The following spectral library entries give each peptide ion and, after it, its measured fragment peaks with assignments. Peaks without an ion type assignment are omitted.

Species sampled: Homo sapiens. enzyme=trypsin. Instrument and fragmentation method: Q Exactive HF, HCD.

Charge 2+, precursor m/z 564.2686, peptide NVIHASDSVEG
110.071: 5 immonium H
186.123: 18 a2
187.071: 100 y2-H2O
201.123: 2 int. VE-CO
205.081: 13 y2
209.103: 5 int. HA
214.118: 9 b2
229.118: 4 int. VE
251.150: 3 int. IH
296.134: 2 int. HAS
304.152: 2 y3
322.187: 2 int. IHA
327.202: 3 b3
369.182: 2 b7++
403.692: 6 b8-H2O++
404.188: 2 b8-NH3++
409.219: 1 int. IHAS
411.162: 5 int. HASD
412.700: 4 b8++
436.267: 2 a4
464.260: 15 b4
507.303: 3 a5
518.272: 2 b5-NH3
535.297: 23 b5
604.324: 1 b6-H2O
622.328: 8 b6
719.344: 2 b7-H2O
720.329: 4 b7-NH3
737.354: 22 b7
796.392: 5 a8
806.375: 57 b8-H2O
824.386: 65 b8
895.457: 8 a9
905.442: 45 b9-H2O
914.416: 3 y9
923.451: 20 b9
P(correct): 99%

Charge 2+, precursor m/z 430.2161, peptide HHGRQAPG
110.071: 23 immonium H
226.118: 2 y3-H2O
247.129: 11 a2
275.124: 30 b2
293.157: 5 y6++
344.171: 3 b6++
361.687: 14 y7++
488.251: 2 b4
568.284: 6 y6-NH3
585.309: 100 y6
722.368: 8 y7
P(correct): 95%